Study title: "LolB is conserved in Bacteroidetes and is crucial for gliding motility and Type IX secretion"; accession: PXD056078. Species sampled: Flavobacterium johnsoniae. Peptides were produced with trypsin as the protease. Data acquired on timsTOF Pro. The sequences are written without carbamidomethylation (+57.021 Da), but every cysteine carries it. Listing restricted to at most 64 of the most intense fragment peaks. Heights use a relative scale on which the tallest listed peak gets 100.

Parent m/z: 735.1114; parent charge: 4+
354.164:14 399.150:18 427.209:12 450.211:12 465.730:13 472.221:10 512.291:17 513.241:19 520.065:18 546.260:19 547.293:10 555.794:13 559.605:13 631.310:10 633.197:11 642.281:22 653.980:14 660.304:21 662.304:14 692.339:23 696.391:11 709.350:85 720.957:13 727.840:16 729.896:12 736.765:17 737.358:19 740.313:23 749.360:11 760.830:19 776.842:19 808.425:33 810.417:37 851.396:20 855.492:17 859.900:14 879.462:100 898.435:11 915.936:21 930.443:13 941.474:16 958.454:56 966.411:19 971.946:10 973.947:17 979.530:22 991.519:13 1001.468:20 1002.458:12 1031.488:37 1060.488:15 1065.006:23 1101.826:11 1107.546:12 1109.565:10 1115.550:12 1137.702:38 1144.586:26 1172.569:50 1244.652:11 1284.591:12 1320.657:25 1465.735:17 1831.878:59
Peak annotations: 709.350 is y(6); 808.425 is y(7); 879.462 is y(8); 1107.546 is y(10); 941.474 is y(25)+++; 958.454 is b(8); 1172.569 is b(10); 737.358 is b(13)++; 915.936 is b(16)++; 653.980 is b(17)+++; 971.946 is b(17)-NH3++; 930.443 is a(8); 399.150 is int PGDE
Candidate peptides:
  DKNHYSNVTLFPGDEIEVAVYNEGVK (0.90)
Modified residues: none
Explained intensity: 33%
Protein match: Protein involved in polysaccharide export, contains SLBB domain of the beta-grasp fold (SAMN05444388_103343, A0A1M5L632)
Species: Flavobacterium johnsoniae